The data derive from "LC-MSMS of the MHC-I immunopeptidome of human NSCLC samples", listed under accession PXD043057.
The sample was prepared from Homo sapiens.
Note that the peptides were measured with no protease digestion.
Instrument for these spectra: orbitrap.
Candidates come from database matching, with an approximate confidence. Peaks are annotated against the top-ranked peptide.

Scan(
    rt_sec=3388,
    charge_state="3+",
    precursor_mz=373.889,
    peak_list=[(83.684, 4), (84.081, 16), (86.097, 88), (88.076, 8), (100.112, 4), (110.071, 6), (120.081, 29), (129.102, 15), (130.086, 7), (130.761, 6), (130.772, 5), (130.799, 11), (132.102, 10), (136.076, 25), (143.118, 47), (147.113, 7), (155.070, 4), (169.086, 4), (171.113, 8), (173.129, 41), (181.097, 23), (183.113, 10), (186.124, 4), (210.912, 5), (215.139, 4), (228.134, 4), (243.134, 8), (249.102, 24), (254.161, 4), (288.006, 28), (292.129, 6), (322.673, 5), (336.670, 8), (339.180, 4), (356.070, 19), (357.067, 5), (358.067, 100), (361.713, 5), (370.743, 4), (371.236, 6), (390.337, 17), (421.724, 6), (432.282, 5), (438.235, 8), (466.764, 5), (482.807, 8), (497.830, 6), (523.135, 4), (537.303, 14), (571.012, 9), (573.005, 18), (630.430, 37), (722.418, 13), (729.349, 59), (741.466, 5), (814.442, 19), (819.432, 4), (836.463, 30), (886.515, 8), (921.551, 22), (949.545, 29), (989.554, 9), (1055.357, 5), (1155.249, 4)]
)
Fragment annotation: {"147.113": "y1 +K", "438.235": "y4 +GSF", "537.303": "y5 +V", "722.418": "y7 +GK", "361.713": "y7(2+)", "836.463": "y8 +N", "949.545": "y9 +L", "171.113": "b2 +GL", "129.102": "y1-H2O", "130.086": "y1-NH3", "819.432": "y8-NH3", "466.764": "y9-NH3(2+)", "143.118": "a2", "292.129": "internal-GSF", "84.081": "imm. K-NH3", "86.097": "imm. L/I", "120.081": "imm. F"}
Suggested sequence: GLLNGKVGSFK
Confidence: very high, 99%
Runners-up: none close
Mods: none
Formula: C51H86N14O14
Calculated monoisotopic mass: 1118.6448 Da
Cleavages seen: 6 of 10
Protein match: SAM and SH3 domain-containing protein 3 (SASH3, O75995)
Location: 215-225
Organism: Homo sapiens
Measured neutral mass: 1118.645 Da
Residues whose order the peaks leave open: G1-L2, G5-K6, G8-F10